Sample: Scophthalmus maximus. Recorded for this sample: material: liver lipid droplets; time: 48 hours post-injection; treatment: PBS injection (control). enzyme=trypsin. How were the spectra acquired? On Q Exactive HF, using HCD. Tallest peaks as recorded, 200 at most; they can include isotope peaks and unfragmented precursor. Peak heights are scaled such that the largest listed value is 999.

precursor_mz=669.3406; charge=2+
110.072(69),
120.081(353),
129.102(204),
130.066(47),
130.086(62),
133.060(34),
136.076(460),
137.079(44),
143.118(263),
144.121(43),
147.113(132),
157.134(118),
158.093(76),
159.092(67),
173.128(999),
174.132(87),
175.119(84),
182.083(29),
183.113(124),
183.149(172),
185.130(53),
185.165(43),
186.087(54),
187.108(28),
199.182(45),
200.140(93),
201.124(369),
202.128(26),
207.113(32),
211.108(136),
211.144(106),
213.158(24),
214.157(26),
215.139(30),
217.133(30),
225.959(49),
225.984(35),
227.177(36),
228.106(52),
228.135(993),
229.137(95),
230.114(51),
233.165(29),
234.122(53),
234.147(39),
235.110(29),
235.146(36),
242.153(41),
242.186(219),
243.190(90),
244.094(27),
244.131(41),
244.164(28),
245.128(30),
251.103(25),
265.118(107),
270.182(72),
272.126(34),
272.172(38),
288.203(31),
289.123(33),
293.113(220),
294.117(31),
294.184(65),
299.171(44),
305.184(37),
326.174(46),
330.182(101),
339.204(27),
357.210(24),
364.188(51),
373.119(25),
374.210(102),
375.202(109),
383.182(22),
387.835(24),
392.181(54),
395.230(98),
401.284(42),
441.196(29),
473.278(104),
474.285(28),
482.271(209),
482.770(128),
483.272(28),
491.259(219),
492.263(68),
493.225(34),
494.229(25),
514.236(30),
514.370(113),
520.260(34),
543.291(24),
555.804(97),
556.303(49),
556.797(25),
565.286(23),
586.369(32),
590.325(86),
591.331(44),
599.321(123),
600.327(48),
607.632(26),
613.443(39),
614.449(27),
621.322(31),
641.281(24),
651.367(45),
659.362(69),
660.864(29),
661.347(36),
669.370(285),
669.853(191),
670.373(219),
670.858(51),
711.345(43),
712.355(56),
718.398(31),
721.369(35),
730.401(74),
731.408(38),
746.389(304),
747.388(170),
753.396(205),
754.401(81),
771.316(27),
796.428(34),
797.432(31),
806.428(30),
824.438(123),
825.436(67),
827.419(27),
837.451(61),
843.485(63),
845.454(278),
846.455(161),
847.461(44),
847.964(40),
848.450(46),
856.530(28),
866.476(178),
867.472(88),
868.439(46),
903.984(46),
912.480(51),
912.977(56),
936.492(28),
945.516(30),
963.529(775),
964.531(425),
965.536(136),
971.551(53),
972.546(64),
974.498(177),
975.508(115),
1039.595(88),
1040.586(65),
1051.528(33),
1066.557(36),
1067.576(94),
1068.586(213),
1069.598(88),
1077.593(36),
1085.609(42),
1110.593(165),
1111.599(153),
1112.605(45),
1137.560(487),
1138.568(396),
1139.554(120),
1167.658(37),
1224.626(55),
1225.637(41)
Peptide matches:
#1 TVYEVFGFTFK, almost certain, 99%
Formula: C67H92N12O17 | Error: -2.8 ppm | Share of listed intensity explained: 32% | Bonds covered: 8 of 10
Assignments: 147.113 y(1), 294.184 y(2), 395.230 y(3), 599.321 y(5), 746.389 y(6), 845.454 y(7), 974.498 y(8), 1137.560 y(9), 201.124 b(2), 364.188 b(3), 493.225 b(4), 129.102 y(1)-18, 130.086 y(1)-17, 183.113 b(2)-18, 173.128 a(2), 392.181 internal-VYE, 120.081 F immonium, 136.076 Y immonium, 137.079 Y immonium 13C, 174.132 a(2) 13C, 202.128 b(2) 13C, 600.327 y(5) 13C, 747.388 y(6) 13C, 846.455 y(7) 13C, 847.461 y(7) 13C2, 975.508 y(8) 13C, 1138.568 y(9) 13C